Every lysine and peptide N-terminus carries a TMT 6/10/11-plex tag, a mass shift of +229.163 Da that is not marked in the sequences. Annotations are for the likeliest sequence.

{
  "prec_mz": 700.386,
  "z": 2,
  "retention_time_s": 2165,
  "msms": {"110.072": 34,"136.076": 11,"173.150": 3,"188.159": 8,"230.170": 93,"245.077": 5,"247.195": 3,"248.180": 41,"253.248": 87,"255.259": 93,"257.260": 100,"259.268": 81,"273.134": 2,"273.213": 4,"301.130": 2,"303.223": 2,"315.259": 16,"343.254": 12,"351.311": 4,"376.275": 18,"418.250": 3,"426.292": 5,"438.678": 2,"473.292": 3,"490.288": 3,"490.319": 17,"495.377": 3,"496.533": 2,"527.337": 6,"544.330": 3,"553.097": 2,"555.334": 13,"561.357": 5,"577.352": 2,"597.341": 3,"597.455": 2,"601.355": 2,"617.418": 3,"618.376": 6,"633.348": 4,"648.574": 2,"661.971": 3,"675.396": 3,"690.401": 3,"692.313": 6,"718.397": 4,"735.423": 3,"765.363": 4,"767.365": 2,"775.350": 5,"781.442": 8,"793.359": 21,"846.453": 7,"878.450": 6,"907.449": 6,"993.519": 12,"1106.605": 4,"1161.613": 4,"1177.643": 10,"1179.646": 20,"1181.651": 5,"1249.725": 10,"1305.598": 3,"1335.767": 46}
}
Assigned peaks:
- imm(Y), 136.076
- cleaved tag, 230.170
- a1, 315.259
- b1, 343.254
- y1, 376.275
- b2-CH4SO, 426.292
- y2-NH3, 473.292
- b2, 490.288
- y2, 490.319
- b3-CH4SO, 555.334
- y3-NH3, 601.355
- y3, 618.376
- b4-CH4SO, 718.397
- y4, 781.442
- b5-CH4SO, 846.453
- y6-CH4SO, 993.519
Candidate: LM(+15.99)EYQNK (prob. 90%)
Bond coverage: 6 of 6; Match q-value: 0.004; Measured neutral mass: 1398.757 Da; Residues the ladder does not order: none

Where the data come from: The biological source of the sample is Lathyrus oleraceus subsp. oleraceus. Sample conditions: material: seed protein isolate. The enzyme used for digestion was trypsin. The peptides were measured on Q Exactive.